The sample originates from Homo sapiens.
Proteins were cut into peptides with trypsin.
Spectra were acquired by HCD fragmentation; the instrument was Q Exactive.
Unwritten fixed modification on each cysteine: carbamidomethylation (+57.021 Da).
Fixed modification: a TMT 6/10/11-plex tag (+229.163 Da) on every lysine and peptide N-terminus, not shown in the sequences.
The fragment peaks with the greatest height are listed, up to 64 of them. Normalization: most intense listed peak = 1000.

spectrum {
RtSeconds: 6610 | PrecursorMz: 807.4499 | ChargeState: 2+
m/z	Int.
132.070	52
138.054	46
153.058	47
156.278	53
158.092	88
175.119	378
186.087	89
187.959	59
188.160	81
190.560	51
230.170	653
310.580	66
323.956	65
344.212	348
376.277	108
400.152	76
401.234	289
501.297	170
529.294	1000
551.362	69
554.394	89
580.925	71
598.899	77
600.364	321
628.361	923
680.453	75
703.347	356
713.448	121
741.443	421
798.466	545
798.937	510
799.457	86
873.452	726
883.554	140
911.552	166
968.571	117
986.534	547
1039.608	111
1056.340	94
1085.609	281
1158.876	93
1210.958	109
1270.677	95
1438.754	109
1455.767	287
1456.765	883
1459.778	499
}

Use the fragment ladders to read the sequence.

Precursor neutral mass is 1612.885 Da (m/z 807.4499, charge state 2+).

The y ladder begins at 19.018 (water plus a proton) and is read from the C-terminus:
y1 175.119: +156.101 = R
y 703.347: +528.228 = a gap, not read here
y 873.452: +170.105 = maybe A + V, or G + L/I; order not shown
y 986.534: +113.082 = L/I
y 1085.609: +99.075 = V
y 1270.677: +185.068 = maybe A + N, or G + Q; order not shown
Last y ion to MH+: 343.22 = N with the terminal +229.16

Start at 1.007 (a proton) and follow the b series from the N-terminus:
b1 344.212: +343.205 = N with the terminal +229.16
b2 401.234: +57.022 = G
b3 529.294: +128.060 = Q
b4 628.361: +99.067 = V
b5 741.443: +113.082 = L/I
b6 798.466: +57.023 = G
b7 911.552: +113.086 = L/I
b8 968.571: +57.019 = G
b9 1039.608: +71.037 = A

Between the cleavages of b 1039.608 and y 175.119, by the precursor mass: 400.17 = a gap, not read here

Result: NGQVLGLGA{400.17}R, incomplete where a mass is shown. L is written for L/I.

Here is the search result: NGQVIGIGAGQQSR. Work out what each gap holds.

- GQQS: calculated 400.171, observed 400.17
Calculated mass 1612.885 Da; observed 1612.885 Da.

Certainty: 99%
What each peak is: 158.09 y1-NH3, 175.12 y1, 186.09 internal GQ, 230.17 cleaved tag, 344.21 b1, 401.23 b2, 501.30 a3, 529.29 b3, 600.36 a4, 628.36 b4, 703.35 y7, 713.45 a5, 741.44 b5, 798.47 b6, 798.94 prec-NH3++, 873.45 y9, 883.55 a7, 911.55 b7, 968.57 b8, 986.53 y10, 1039.61 b9, 1085.61 y11, 1270.68 y13